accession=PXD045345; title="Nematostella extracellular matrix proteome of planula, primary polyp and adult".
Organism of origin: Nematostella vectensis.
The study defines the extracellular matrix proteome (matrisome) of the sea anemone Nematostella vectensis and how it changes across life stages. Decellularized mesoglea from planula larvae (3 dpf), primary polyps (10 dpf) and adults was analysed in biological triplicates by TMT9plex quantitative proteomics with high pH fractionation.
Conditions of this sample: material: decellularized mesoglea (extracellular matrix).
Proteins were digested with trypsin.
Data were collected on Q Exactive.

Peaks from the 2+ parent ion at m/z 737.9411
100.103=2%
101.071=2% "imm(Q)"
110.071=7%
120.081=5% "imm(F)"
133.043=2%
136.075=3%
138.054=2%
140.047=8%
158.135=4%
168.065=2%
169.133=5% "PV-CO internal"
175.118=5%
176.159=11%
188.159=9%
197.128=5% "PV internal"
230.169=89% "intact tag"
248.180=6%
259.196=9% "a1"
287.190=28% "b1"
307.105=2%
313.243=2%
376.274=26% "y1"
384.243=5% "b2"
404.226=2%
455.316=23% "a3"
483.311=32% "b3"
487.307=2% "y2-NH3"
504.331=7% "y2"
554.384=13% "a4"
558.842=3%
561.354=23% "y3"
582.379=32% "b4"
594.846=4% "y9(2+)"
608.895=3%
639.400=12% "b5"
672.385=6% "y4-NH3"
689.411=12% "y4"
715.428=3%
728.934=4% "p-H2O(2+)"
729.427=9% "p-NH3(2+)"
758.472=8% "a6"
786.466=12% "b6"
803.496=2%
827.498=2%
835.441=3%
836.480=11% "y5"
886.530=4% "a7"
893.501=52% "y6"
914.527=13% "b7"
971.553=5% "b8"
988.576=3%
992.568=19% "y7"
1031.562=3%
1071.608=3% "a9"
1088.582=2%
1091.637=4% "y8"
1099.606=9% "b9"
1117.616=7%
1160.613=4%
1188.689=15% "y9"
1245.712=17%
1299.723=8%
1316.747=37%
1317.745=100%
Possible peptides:
  (tmt)-GPVVGFQGQK(tmt) (confidence 99%)
Modified residues: a TMT 6/10/11-plex tag on the N-terminus and a TMT 6/10/11-plex tag on K10 | Molecular formula: C62[13C]8H113N15[15N]2O17 | Theoretical neutral mass: 1473.8709 Da | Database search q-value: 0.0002 | Protein: Uncharacterized protein (NEMVEDRAFT_v1g212268, A7SH97) | Precursor neutral mass: 1473.868 Da | Stretches of unproven order: none